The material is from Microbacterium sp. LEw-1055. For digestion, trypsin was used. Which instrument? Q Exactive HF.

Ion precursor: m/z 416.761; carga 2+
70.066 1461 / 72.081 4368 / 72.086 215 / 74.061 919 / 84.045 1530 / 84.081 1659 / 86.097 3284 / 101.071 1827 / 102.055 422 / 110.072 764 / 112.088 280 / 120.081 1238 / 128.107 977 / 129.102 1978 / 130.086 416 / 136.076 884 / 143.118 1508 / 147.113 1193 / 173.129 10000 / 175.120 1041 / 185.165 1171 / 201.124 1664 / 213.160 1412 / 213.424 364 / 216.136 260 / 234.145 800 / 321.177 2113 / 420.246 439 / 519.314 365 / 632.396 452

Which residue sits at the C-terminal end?
That is lysine (K).

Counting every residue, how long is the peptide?
Residue count: 8.

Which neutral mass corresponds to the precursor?
Using (m/z − 1.00728) × 2, the mass is 831.507 Da.

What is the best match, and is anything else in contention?
TVLVVSSK
ID confidence: 99%

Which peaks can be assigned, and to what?
a2 = 173.13, Imm-V = 72.08, Imm-L/I = 86.10, y3 = 321.18, y1-H2O = 129.10, b2 = 201.12, Imm-K-NH3 = 84.08, int. VL = 213.16, y1 = 147.11, int. VL-CO = 185.17, a1 = 74.06, y2 = 234.15, y6 = 632.40, y4 = 420.25, y1-NH3 = 130.09, y5 = 519.31, y2-H2O = 216.14

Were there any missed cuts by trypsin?
The peptide contains none.

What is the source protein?
Glucose-6-phosphate isomerase (DC432_07830, A0A2T7WJL4, Microbacterium testaceum), residues 132 to 139; number of other genes with the same peptide: 2.

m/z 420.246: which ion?
The m/z 420.246 peak is y4, meaning the last 4 residues (VSSK), charge 1+.

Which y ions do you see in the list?
y1, y2, y3, y4, y5 and y6.